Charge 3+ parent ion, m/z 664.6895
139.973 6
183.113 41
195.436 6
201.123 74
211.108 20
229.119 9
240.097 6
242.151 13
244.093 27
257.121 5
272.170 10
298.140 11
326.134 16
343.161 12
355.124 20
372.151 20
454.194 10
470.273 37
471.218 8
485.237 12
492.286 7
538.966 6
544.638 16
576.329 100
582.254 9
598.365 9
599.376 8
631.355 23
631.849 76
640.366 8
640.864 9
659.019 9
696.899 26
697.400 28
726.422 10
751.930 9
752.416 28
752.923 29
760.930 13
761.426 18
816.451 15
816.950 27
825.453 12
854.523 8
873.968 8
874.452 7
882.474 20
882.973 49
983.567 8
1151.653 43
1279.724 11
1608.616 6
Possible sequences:
  EVDQQLQPAEKQKPTPR [99%]
Modifications: none
Calculated monoisotopic mass: 1991.0436 Da
Bond coverage: 11 of 16
Observed mass: 1991.047 Da
Ions assigned:
a2 201.123
b2-H2O 211.108
b2 229.119
internal QL 242.151
internal DQ 244.093
y2 272.170
internal PAE 298.140
b3-H2O 326.134
internal VDQ 343.161
internal DQQ 372.151
b4-H2O 454.194
y4 470.273
internal VDQQ 471.218
internal DQQL 485.237
y8 2+ 492.286
y10 2+ 576.329
b5-H2O 582.254
y5 598.365
y11-H2O 2+ 631.355
y11-NH3 2+ 631.849
y11 2+ 640.366
y11 2+ isotope 640.864
prec-NH3 3+ 659.019
y12 2+ 696.899
y12 2+ isotope 697.400
y6 726.422
y13-H2O 2+ 751.930
y13-NH3 2+ 752.416
y13-NH3 2+ isotope 752.923
y13 2+ 760.930
y13 2+ isotope 761.426
y14-NH3 2+ 816.451
y14-NH3 2+ isotope 816.950
y7 854.523
y15-NH3 2+ 873.968
y15 2+ 882.474
y8 983.567
y10 1151.653
y11 1279.724

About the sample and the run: Organisms in this study: Leishmania tarentolae and Trypanosoma cruzi cruzi. The digesting enzyme was trypsin. Acquisition was done on Q Exactive.